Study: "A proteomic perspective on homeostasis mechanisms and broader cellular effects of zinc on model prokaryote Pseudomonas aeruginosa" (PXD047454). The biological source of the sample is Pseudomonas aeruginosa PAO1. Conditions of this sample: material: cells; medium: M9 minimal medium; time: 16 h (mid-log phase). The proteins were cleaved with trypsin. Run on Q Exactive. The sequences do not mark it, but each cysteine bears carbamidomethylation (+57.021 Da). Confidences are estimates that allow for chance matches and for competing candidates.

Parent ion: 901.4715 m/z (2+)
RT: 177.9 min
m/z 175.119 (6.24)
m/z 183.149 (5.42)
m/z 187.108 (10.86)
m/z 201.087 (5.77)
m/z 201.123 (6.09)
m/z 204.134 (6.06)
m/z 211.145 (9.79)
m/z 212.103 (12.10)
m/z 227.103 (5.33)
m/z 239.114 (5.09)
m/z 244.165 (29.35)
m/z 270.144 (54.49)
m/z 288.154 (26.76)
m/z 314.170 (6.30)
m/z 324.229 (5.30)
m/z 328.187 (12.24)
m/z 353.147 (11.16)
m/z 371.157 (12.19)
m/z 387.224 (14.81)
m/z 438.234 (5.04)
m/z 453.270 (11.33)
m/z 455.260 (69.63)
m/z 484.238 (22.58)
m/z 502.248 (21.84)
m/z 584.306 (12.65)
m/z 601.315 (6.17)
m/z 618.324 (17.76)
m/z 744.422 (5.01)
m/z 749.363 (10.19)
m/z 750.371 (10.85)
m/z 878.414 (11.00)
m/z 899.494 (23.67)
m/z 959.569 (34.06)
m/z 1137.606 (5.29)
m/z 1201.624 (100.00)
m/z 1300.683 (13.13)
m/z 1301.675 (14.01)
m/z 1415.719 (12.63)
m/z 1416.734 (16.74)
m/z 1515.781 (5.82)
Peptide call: SSIVDVPLLEMYPNPK
Assignment confidence: 0.99
Modified residues: none | Formula: C82H132N18O25S | Backbone bonds with an ion: 9 of 15 | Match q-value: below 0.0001 | Protein: SSD domain-containing protein (PA3079, Q9HZC9) | Protein positions: 174-189 | Order not shown by the fragments: S1-I3, P7-L9, P13-N14, P15-K16
Matched peaks: 244.165 (y2 +PK); 455.260 (y4 +PN); 618.324 (y5 +Y); 749.363 (y6 +M); 878.414 (y7 +E); 1201.624 (y10 +PLL); 1300.683 (y11 +V); 1415.719 (y12 +D); 288.154 (b3 +SSI); 387.224 (b4 +V); 502.248 (b5 +D); 601.315 (b6 +V); 438.234 (y4-NH3); 270.144 (b3-H2O); 484.238 (b5-H2O); 183.149 (internal PL-CO); 201.123 (internal SI); 211.145 (internal PL); 212.103 (internal PN); 314.170 (internal VDV); 324.229 (internal PLL); 328.187 (internal IVD); 453.270 (internal PLLE); 584.306 (internal PLLEM); 1301.675 (y11+i); 1416.734 (y12+i)